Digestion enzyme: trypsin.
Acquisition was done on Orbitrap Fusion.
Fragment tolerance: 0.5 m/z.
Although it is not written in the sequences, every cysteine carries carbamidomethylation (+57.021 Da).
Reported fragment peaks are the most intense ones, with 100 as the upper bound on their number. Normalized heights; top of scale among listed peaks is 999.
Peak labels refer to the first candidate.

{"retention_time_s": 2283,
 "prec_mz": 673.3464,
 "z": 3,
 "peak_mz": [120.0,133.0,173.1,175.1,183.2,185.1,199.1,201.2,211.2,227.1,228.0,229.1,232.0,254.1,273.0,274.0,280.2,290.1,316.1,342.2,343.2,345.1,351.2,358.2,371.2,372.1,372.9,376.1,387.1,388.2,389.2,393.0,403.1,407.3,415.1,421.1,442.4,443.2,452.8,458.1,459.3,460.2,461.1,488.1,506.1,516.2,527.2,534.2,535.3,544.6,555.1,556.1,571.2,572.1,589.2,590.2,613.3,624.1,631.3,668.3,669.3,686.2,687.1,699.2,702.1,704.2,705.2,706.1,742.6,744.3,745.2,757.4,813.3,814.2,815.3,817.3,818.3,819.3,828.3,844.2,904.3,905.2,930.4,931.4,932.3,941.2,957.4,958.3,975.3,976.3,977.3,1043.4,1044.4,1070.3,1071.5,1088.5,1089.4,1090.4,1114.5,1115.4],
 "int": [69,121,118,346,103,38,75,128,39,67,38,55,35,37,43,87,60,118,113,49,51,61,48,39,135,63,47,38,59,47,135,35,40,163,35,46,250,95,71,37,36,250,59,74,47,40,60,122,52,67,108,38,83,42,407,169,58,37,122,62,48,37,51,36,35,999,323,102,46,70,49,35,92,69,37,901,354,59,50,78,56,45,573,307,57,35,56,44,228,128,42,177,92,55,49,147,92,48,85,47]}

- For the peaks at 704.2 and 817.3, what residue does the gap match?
  That is a gap of 113.1, so it matches leucine or isoleucine (L/I) (residue mass 113.1).

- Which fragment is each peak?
  175.1 y1+, 290.1 y2+, 389.2 y3+, 460.2 y4+, 589.2 y5+, 704.2 y6+, 817.3 y7+, 930.4 y8+, 1043.4 y9+, 1114.5 y10+, 201.2 b2+, 387.1 b4+, 534.2 b5+, 631.3 b6+, 316.1 b6++, 744.3 b7+, 904.3 b8+, 975.3 b9+, 1088.5 b10+, 273.0 y2-NH3+, 371.2 y3-H2O+, 571.2 y5-H2O+, 686.2 y6-H2O+, 254.1 b3-H2O+, 516.2 b5-H2O+, 613.3 b6-H2O+, 957.4 b9-H2O+, 173.1 a2+, 120.0 imm F, 461.1 y4+ iso1, 535.3 b5+ iso1, 590.2 y5+ iso1, 705.2 y6+ iso1, 818.3 y7+ iso1, 931.4 y8+ iso1, 976.3 b9+ iso1, 1044.4 y9+ iso1, 1089.4 b10+ iso1, 1115.4 y10+ iso1

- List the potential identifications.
  LSADFPLCALLIDEAVDR
Estimated probability: 0.99

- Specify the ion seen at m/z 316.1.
  m/z 316.1 corresponds to b6++, i.e. the first 6 residues (LSADFP), charge 2+.

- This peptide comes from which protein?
  LD46502p (qkr58E-3, Q95TJ8, Drosophila melanogaster), residues 42 to 59.

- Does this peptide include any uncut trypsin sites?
  There are none.